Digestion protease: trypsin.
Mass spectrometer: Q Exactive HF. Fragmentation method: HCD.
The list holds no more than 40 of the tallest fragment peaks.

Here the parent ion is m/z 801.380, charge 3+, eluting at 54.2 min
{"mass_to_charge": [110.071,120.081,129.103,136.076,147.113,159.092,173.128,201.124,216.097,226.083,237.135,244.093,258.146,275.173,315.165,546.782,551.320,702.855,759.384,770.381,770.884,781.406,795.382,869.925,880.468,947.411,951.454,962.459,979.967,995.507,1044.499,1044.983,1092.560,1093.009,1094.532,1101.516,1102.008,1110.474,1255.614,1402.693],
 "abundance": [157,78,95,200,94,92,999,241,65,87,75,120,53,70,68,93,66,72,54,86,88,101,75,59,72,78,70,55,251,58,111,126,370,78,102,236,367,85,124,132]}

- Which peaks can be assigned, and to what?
  147.113 (y(1) +K) | 275.173 (y(2) +Q) | 551.320 (y(4) +YL) | 781.406 (y(6) +TE) | 880.468 (y(7) +V) | 995.507 (y(8) +D) | 1092.560 (y(9) +P) | 546.782 (y(9)²⁺) | 1255.614 (y(10) +Y) | 1402.693 (y(11) +F) | 770.381 (y(12)²⁺ +H) | 869.925 (y(14)²⁺ +AQ) | 951.454 (y(15)²⁺ +Y) | 979.967 (y(16)²⁺ +G) | 1044.499 (y(17)²⁺ +E) | 1101.516 (y(18)²⁺ +N) | 201.124 (b(2) +SL) | 315.165 (b(3) +N) | 129.103 (y(1)-H2O) | 258.146 (y(2)-NH3) | 1093.009 (y(18)-NH3²⁺) | 173.128 (a(2)) | 795.382 (p-H2O³⁺) | 216.097 (int. NE-CO) | 226.083 (int. NE-H2O) | 244.093 (int. NE) | 110.071 (imm(H)) | 120.081 (imm(F)) | 136.076 (imm(Y)) | 770.884 (y(12)²⁺ M+1) | 1102.008 (y(18)²⁺ M+1)

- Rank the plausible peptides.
  1) SLNEGYAQHFYPDVTEYLQK (high)

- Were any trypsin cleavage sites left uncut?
  None present.